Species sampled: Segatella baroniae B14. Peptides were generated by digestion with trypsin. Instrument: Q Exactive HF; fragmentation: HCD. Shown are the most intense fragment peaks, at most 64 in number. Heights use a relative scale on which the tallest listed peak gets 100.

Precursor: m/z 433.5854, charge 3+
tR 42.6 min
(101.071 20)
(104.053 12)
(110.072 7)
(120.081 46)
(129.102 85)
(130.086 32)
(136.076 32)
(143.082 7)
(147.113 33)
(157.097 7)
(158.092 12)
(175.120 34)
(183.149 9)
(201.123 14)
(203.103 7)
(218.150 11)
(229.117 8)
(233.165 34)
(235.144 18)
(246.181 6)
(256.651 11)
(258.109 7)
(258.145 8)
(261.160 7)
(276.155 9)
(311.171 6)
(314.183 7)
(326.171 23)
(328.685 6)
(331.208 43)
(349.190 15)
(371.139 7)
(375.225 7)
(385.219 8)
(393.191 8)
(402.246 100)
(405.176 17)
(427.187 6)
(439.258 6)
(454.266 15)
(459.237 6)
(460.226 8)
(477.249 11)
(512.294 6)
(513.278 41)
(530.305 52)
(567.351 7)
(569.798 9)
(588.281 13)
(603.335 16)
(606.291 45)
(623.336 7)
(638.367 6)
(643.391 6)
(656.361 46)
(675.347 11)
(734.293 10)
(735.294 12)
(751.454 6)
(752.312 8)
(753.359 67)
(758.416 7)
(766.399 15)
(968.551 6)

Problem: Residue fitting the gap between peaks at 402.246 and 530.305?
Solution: They sit 128.059 apart, and that matches glutamine (Q) (residue mass 128.059).

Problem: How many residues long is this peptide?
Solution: 12 residues in total.

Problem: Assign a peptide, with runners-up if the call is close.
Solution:
1. TTKPIDIQAGVR, 99%

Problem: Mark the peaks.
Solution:
mz,ion
402.246,y4
530.305,y5
656.361,b6
331.208,y3
513.278,b10++
175.120,y1
326.171,int PID
101.071,imm. Q
454.266,int KPID
158.092,y1-NH3
314.183,y3-NH3
157.097,b3-H2O++
203.103,b2
758.416,y7
643.391,y6
439.258,int PIDI
328.685,b6++
968.551,b9
Probably co-isolated: IFEQMAK (2+), giving y1 147.113, y2 218.150, b2 261.160, y3 349.190, y4 477.249, y5 606.291, y6 753.359